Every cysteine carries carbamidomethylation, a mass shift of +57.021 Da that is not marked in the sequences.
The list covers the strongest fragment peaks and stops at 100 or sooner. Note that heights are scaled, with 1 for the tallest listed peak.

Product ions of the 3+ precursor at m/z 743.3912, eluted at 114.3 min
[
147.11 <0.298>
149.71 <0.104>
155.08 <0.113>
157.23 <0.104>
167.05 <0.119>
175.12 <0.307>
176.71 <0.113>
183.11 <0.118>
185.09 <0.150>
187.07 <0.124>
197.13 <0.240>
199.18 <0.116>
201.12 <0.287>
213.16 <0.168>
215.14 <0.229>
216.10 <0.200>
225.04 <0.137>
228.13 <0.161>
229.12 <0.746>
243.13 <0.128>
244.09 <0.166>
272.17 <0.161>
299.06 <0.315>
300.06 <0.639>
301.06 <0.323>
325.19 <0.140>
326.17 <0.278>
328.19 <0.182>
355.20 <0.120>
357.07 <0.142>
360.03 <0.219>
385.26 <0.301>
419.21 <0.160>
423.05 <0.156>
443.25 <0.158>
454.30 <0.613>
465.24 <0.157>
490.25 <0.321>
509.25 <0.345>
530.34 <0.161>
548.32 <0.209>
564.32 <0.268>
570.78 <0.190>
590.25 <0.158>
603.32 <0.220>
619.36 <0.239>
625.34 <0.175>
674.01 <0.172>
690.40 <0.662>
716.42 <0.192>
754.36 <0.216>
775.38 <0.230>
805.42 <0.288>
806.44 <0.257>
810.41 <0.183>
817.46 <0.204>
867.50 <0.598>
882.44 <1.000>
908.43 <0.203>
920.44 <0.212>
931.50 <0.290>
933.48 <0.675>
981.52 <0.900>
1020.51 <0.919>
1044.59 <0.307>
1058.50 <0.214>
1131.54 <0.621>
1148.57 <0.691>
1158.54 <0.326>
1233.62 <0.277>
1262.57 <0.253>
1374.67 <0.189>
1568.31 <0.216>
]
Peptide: IDHVVFGNVVQSGADAAYLPR
Conf.: 90%
Formula: C100H154N28O30
Calculated mass: 2227.1386 Da
Precursor error: +5.9 ppm
Bonds covered: 15 of 20
Observed mass: 2227.152 Da
Ions assigned: 882.44 -> b8 | 1020.51 -> y10 | 981.52 -> b9 | 229.12 -> b2 | 1148.57 -> y11 | 933.48 -> y9 | 690.40 -> y6 | 1131.54 -> y11-NH3 | 175.12 -> y1 | 385.26 -> y3 | 805.42 -> y7 | 201.12 -> a2 | 564.32 -> b5 | 619.36 -> y5 | 548.32 -> y4 | 216.10 -> int QS | 244.09 -> int GAD | 228.13 -> int VQ | 272.17 -> y2 | 465.24 -> b4 | 187.07 -> int AD
Likely interfering peptide: LTEVLNTIIAPM(+15.99)R, charge 2, m/z 743.92; its peaks: 215.14 -> b2 | 443.25 -> b4 | 490.25 -> y4 | 716.42 -> y6 | 817.46 -> y7 | 931.50 -> y8 | 1044.59 -> y9

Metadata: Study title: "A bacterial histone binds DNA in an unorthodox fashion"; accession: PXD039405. Sample details: organism: Bdellovibrio bacteriovorus; material: cells; extract: whole cell extract; method: Q Exactive, HCD, 120 min gradient. Digestion: trypsin. Note that fragmentation was by HCD.